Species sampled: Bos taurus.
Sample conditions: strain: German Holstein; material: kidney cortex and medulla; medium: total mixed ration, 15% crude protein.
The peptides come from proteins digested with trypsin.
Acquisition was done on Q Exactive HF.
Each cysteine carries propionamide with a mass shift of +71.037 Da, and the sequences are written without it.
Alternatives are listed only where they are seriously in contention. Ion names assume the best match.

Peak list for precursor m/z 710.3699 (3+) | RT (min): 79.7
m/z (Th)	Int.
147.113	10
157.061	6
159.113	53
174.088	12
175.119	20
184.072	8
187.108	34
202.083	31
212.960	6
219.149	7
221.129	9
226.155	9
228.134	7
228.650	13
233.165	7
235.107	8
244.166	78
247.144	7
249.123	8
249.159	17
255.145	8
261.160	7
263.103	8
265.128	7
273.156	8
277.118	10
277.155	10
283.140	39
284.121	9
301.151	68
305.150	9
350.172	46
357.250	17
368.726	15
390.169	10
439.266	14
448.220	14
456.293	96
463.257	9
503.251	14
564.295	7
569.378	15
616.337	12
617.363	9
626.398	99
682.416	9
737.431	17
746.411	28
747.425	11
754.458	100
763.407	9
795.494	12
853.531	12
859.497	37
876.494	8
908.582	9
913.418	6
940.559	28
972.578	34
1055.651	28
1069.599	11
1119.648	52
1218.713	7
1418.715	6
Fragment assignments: y1+ +R at 175.119, y4+ +PAL at 456.293, y4++ at 228.650, y5+ +L at 569.378, y6+ +G at 626.398, y7+ +Q at 754.458, y8+ +V at 853.531, y9+ +S at 940.559, y10+ +E at 1069.599, b2+ +SV at 187.108, b3+ +Y at 350.172, b4+ +I at 463.257, y4-NH3+ at 439.266, y7-NH3+ at 737.431, a2+ at 159.113, internal-TF-CO at 221.129, internal-VQ at 228.134, internal-FS at 235.107, internal-TF at 249.123, internal-YI-CO at 249.159, internal-DF at 263.103, internal-FE at 277.118, internal-YI at 277.155
Top candidate: SVYITFSDFESVQGLPALR
Certainty: 99%
Molecular formula: C98H149N23O30; Theoretical neutral mass: 2128.0841 Da; Precursor error: +1.8 ppm; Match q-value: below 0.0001; Protein match: SCARB2 protein (SCARB2, A6QQP4); Residues: 276-294; Protein's organism: Bos taurus
Likely co-fragmented peptide: NSVFLIEM[Oxidation]LLPK (2+, m/z 710.40): y1+ at 147.113, b2+ at 202.083, y2+ at 244.166, b3+ at 301.151, y3+ at 357.250, b4+ at 448.220, y6+ at 746.411, y7+ at 859.497, y8+ at 972.578, y9+ at 1119.648, y10+ at 1218.713